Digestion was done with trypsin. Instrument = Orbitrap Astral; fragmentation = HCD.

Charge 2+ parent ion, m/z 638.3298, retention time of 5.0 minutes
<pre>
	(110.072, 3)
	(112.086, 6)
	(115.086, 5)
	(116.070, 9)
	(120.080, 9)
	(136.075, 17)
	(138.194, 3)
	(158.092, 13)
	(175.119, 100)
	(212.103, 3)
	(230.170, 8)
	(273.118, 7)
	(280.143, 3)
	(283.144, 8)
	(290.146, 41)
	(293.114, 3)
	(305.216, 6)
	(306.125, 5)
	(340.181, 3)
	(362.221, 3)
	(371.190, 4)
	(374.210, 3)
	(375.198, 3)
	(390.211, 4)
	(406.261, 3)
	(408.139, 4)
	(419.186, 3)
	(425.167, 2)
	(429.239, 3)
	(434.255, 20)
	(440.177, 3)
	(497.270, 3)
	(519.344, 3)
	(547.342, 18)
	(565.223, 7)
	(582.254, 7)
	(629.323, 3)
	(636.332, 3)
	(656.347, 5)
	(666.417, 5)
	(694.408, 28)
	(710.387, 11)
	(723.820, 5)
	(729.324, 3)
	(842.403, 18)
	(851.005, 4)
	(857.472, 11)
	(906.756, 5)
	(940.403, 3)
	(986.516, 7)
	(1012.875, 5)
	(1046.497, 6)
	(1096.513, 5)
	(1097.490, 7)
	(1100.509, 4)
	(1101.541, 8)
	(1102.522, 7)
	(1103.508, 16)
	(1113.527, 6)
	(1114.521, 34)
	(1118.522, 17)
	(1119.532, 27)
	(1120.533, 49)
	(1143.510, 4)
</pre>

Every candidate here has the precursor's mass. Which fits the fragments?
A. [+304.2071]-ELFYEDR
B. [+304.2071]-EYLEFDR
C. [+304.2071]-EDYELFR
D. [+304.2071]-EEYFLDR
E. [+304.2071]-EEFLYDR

A, peptide [+304.2071]-ELFYEDR. The matched b and y ions number 12 for A, 6 for B, 4 for C, 6 for D and 6 for E.

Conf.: near certain
Fragment matches:
m/z 112.09: imm R-NH3
m/z 120.08: imm F
m/z 136.08: imm Y
m/z 158.09: y1-NH3
m/z 175.12: y1
m/z 273.12: y2-NH3
m/z 290.15: y2
m/z 293.11: YE internal
m/z 305.22: intact tag
m/z 406.26: a1
m/z 408.14: YED internal
m/z 419.19: y3
m/z 434.26: b1
m/z 519.34: a2
m/z 547.34: b2
m/z 565.22: y4-NH3
m/z 582.25: y4
m/z 629.32: precursor-H2O²⁺
m/z 666.42: a3
m/z 694.41: b3
m/z 729.32: y5
m/z 842.40: y6
m/z 857.47: b4
m/z 986.52: b5
m/z 1101.54: b6